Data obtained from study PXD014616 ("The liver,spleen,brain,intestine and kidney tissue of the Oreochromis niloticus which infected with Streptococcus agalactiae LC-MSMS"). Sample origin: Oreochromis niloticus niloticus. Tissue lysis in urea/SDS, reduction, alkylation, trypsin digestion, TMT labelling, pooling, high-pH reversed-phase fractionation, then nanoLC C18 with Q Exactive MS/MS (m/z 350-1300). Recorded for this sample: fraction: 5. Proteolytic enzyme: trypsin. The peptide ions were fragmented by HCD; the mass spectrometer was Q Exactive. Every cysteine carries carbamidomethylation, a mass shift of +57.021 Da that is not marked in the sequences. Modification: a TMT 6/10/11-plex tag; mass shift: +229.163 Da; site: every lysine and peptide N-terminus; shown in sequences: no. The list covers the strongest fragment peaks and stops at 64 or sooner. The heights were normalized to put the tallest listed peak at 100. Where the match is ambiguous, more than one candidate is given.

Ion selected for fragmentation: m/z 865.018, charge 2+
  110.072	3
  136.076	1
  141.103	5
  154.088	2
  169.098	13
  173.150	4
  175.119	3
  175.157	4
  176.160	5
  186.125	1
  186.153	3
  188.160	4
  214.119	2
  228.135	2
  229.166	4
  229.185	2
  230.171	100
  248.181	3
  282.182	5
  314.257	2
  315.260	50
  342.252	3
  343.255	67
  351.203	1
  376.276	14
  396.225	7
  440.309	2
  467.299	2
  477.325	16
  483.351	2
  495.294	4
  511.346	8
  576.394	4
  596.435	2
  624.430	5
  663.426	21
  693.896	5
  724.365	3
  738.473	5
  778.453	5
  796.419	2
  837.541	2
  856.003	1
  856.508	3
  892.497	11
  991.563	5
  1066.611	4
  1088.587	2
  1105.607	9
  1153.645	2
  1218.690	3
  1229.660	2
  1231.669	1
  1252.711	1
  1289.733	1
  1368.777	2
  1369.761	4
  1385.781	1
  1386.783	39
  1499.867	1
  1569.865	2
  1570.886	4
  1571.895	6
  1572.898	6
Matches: {"IPAINVNDSVTK": "99%"}
PTMs: only the fixed ones
Explained intensity: 85%
Bond coverage: 11 of 11
Observed mass: 1728.021 Da
Order not shown by the fragments: none
Fragment assignments:
| m/z | ion |
|---|---|
| 230.171 | cleaved tag |
| 343.255 | b(1) |
| 315.260 | a(1) |
| 1386.783 | y(11) |
| 663.426 | y(4) |
| 477.325 | y(2) |
| 376.276 | y(1) |
| 169.098 | int(PA) |
| 892.497 | y(6) |
| 1105.607 | y(8) |
| 511.346 | b(3) |
| 396.225 | int(PAIN) |
| 778.453 | y(5) |
| 991.563 | y(7) |
| 141.103 | int(PA-CO) |
| 624.430 | b(4) |
| 282.182 | int(PAI) |
| 738.473 | b(5) |
| 693.896 | y(11)^2 |
| 576.394 | y(3) |
| 495.294 | int(PAINV) |
| 1066.611 | b(8) |
| 1369.761 | y(11)-NH3 |
| 1218.690 | y(9) |
| 856.508 | precursor-NH3^2 |
| 440.309 | b(2) |
| 596.435 | a(4) |
| 214.119 | int(NV) |
| 1153.645 | b(9) |
| 228.135 | int(IN) |
| 837.541 | b(6) |
| 483.351 | a(3) |
| 1088.587 | y(8)-NH3 |
| 1368.777 | y(11)-H2O |
| 1289.733 | y(10) |
| 186.125 | int(NV-CO) |
| 1252.711 | b(10) |